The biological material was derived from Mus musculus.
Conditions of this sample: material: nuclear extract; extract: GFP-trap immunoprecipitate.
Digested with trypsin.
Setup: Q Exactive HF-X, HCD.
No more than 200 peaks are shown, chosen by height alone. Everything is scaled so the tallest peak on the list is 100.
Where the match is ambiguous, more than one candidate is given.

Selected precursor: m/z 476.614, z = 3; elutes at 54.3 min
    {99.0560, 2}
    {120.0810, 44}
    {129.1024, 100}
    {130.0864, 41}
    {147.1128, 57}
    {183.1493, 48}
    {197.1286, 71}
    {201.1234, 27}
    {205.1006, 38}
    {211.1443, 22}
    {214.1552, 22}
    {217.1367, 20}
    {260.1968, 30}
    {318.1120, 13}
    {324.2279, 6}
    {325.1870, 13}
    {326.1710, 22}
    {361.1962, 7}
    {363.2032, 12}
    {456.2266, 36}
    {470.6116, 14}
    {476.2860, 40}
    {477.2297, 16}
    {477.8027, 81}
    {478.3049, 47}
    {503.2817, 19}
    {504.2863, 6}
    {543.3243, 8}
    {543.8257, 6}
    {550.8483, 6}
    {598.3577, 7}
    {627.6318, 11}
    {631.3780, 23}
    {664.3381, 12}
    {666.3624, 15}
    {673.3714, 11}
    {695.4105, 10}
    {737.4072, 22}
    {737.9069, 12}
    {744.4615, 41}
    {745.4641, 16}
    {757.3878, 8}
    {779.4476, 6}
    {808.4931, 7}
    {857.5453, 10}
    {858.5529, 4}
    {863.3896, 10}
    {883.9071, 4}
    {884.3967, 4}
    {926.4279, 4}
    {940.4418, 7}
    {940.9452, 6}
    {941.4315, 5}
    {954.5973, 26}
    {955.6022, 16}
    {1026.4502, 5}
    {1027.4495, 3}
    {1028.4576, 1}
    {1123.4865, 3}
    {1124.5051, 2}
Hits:
1. QLTMPILKNEIK (prob. 99%)
Theoretical neutral mass: 1426.8218 Da
Protein match: Lysine-specific demethylase 3A (Kdm3a, Q6PCM1)
Taxon: Mus musculus
Measured neutral mass: 1426.820 Da
Labelled peaks: y1-H2O (129.10) | y1 (147.11) | int. PI-CO (183.15) | y1-NH3 (130.09) | y6 (744.46) | b4-H2O (456.23) | y2 (260.20) | y8 (954.60) | y5 (631.38) | int. PI (211.14) | a2 (214.16) | b3-NH3 (326.17) | y4 (503.28) | y8 isotope (955.60) | y6 isotope (745.46) | b6-H2O (666.36) | prec-H2O 3+ (470.61) | b3-H2O (325.19) | int. PILKNE (695.41) | y7 (857.55) | y9 2+ (543.32) | int. PIL (324.23) | b7-H2O (779.45) | y9 2+ isotope (543.83) | y4 isotope (504.29) | y7 isotope (858.55)